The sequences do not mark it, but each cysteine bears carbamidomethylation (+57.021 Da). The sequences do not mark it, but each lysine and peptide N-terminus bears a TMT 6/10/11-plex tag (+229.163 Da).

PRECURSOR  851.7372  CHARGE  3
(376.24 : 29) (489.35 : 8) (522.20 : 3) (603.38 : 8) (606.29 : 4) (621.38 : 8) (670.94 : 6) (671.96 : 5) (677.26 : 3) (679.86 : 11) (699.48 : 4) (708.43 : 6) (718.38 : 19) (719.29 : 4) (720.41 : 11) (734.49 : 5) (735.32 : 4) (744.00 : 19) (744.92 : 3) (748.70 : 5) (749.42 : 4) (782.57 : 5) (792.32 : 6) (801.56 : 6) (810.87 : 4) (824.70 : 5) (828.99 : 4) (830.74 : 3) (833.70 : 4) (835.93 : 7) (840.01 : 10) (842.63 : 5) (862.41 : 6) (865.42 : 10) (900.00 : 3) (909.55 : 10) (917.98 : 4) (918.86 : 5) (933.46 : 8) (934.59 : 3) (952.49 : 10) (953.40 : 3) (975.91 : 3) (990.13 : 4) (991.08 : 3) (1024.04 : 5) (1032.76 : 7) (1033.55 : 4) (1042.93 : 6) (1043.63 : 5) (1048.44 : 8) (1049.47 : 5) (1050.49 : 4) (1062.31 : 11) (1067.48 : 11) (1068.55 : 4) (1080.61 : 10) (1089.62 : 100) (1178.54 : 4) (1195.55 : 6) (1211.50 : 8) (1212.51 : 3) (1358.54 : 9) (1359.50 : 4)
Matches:
- W(+3.99)EQGQADYM(+15.99)GADSFDNIK 0.85
Mods: oxidation to kynurenine on W1 and oxidation on M9 | Elemental formula: C105[13C]8H167N25[15N]2O38S | Calculated mass: 2552.1895 Da | Mass error: +0.1 ppm | Protein: Glycogenin-1 (Gyg1, Q9R062) | Residues: 308-325 | Measured neutral mass: 2552.190 Da | Stretches of unproven order: W1-Q3, G4-Q5
Peak annotations:
| m/z | ion |
|---|---|
| 376.24 | y1 |
| 489.35 | y2 |
| 603.38 | y3 |
| 718.38 | y4 |
| 865.42 | y5 |
| 952.49 | y6 |
| 1067.48 | y7 |
| 1195.55 | y9 |
| 810.87 | y12++ |
| 677.26 | b3 |
| 862.41 | b5 |
| 933.46 | b6 |
| 1048.44 | b7 |
| 1211.50 | b8 |
| 1358.54 | b9 |
| 679.86 | b9++ |
| 708.43 | b10++ |
| 744.00 | b11++ |
| 975.91 | b15++ |
| 1089.62 | b17++ |
| 1178.54 | y9-NH3 |
| 792.32 | b12-H2O++ |
| 909.55 | b14-H2O++ |
| 1080.61 | b17-H2O++ |
| 719.29 | y4 13C |
| 934.59 | b6 13C |
| 953.40 | y6 13C |
| 1068.55 | y7 13C |
| 1212.51 | b8 13C |
| 1359.50 | b9 13C |

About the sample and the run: Sample origin: Mus musculus. Proteins were cut into peptides with trypsin. Spectra were recorded on Orbitrap Fusion Lumos using CID fragmentation. Fragment tolerance: 0.5 m/z.